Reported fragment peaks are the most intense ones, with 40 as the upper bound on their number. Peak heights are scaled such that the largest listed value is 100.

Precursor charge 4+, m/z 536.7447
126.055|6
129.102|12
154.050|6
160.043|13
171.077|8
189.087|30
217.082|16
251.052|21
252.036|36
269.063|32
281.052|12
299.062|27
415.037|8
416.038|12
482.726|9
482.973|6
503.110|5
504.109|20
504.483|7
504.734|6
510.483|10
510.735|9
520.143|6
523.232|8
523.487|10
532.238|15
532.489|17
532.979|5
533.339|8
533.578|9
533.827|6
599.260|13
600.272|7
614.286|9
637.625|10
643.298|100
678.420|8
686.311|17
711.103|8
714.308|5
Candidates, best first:
  SESKRETEYGPC(cam)RREME	0.90
Chemical formula: C85H138N28O33S2
Theoretical neutral mass: 2142.9423 Da
Share of listed intensity explained: 41%
Bonds covered: 5 of 16
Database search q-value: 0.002
Precursor neutral mass: 2142.950 Da
Stretches of unproven order: K4-E6, T7-E8, Y9-E17
Identified fragments: {"a(2)": 189.087, "b(2)": 217.082, "y(15)^4": 482.726, "y(15)^4 isotope": 482.973, "prec-H2O^4": 532.238, "prec-NH3^4": 532.489, "y(9)^2": 599.260, "y(14)^3": 614.286, "y(15)^3": 643.298, "y(16)^3": 686.311, "y(11)^2": 714.308}

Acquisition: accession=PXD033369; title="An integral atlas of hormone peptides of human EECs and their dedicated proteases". The sample was taken from Homo sapiens. Sample conditions: genotype: CPE knockout. The samples were not digested with a protease. Instrument: Orbitrap Exploris 480.